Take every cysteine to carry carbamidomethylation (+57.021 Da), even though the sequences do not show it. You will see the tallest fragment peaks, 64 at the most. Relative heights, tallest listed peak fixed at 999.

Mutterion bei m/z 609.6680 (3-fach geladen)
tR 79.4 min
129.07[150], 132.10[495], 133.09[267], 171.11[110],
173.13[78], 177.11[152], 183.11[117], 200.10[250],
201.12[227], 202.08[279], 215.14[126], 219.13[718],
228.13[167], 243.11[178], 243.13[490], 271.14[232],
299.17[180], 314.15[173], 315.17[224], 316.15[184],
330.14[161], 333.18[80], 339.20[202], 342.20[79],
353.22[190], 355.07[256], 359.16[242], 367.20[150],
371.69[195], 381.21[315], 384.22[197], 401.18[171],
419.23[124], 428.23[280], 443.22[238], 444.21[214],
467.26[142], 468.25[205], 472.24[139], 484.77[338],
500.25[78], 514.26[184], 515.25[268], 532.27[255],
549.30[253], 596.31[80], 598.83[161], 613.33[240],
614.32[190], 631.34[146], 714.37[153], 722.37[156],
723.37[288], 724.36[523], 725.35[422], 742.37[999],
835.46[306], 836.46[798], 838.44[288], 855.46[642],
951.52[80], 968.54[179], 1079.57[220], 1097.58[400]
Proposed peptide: QAAITQELLEVVAGANSL
Probability: 99%
PTMs: none; Calculated mass: 1825.9785 Da; Explained intensity: 69%; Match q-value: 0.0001; From protein: ATP synthase gamma chain (atpG, P17253); Position in protein: 297-314; Species: Synechocystis sp.; Precursor neutral mass: 1825.982 Da; Order not fixed by the main ion series: Q1-A2, T5-Q6, A13-A15
Peak annotations: 132.10: y1 | 219.13: y2 | 333.18: y3 | 532.27: y6 | 631.34: y7 | 200.10: b2 | 271.14: b3 | 384.22: b4 | 613.33: b6 | 742.37: b7 | 855.46: b8 | 968.54: b9 | 1097.58: b10 | 201.12: y2-H2O | 315.17: y3-H2O | 316.15: y3-NH3 | 443.22: y5-H2O | 444.21: y5-NH3 | 514.26: y6-H2O | 515.25: y6-NH3 | 614.32: y7-NH3 | 367.20: b4-NH3 | 467.26: b5-H2O | 468.25: b5-NH3 | 596.31: b6-NH3 | 724.36: b7-H2O | 725.35: b7-NH3 | 951.52: b9-NH3 | 1079.57: b10-H2O | 714.37: a7 | 129.07: int. AG | 171.11: int. VA | 202.08: int. NS | 215.14: int. IT | 228.13: int. VAG | 243.11: int. GAN | 243.13: int. EL | 299.17: int. VAGA | 314.15: int. AGAN | 330.14: int. GANS | 342.20: int. LEV | 359.16: int. TQE | 472.24: int. ITQE

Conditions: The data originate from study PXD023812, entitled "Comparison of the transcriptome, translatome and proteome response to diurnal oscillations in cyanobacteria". The sample was taken from Synechocystis sp. PCC 6803 substr. GT-I. Sample details: strain: PCC 6803 substrain GT-I; material: cells; medium: BG-11; setting: turbidostat photobioreactor, artificial day-night light regime, 7% CO2. The peptides come from proteins digested with trypsin. MS instrument: Q Exactive HF | fragmentation: HCD.